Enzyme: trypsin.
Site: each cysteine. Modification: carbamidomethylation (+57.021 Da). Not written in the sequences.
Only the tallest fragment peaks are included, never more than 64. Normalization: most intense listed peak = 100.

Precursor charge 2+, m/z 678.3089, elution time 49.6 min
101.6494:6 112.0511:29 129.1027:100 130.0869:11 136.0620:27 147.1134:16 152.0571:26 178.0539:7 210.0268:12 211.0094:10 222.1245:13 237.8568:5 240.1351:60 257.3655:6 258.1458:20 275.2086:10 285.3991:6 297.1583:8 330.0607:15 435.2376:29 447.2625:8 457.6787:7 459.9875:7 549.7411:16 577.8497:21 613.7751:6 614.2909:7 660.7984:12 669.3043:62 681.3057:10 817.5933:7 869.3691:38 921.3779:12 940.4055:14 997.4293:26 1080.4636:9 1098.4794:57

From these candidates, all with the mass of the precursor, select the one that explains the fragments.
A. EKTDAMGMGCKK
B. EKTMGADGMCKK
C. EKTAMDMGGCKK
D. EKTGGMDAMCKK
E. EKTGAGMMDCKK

Option: E; peptide: EKTGAGMMDCKK.

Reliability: very high
Annotated peaks: 129.1027 [y1-H2O], 130.0869 [y1-NH3], 147.1134 [y1], 240.1351 [b2-H2O], 258.1458 [b2], 275.2086 [y2], 435.2376 [y3], 549.7411 [y10++], 669.3043 [precursor-H2O++], 681.3057 [y5], 869.3691 [y7], 921.3779 [b9], 940.4055 [y8], 997.4293 [y9], 1080.4636 [y10-H2O], 1098.4794 [y10]